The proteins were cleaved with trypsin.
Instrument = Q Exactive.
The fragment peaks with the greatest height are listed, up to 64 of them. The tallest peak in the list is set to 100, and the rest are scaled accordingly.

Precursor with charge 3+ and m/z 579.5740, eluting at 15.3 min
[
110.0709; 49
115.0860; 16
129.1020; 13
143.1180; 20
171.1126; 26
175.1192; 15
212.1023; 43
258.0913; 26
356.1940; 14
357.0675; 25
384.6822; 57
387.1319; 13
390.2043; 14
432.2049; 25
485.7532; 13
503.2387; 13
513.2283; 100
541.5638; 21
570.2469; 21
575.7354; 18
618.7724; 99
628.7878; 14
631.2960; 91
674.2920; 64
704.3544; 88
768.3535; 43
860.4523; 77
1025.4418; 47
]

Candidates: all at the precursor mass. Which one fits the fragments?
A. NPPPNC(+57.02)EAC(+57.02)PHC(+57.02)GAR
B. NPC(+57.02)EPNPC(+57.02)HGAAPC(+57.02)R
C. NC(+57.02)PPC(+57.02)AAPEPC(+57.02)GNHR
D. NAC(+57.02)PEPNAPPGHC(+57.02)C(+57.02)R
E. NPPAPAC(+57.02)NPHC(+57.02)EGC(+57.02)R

Candidate B. Matched b and y ions per candidate: 2 for A, 11 for B, 1 for C, 1 for D and 2 for E.

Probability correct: 0.99
Explained peaks:
| m/z | ion |
|---|---|
| 175.1192 | y1 |
| 432.2049 | y3 |
| 503.2387 | y4 |
| 631.2960 | y6 |
| 768.3535 | y7 |
| 384.6822 | y7²⁺ |
| 1025.4418 | y9 |
| 513.2283 | y9²⁺ |
| 570.2469 | y10²⁺ |
| 618.7724 | y11²⁺ |
| 212.1023 | b2 |
| 674.2920 | y12-H2O²⁺ |
| 258.0913 | int(PC(+57.02)) |
| 387.1319 | int(PC(+57.02)E) |
| 110.0709 | Imm-H |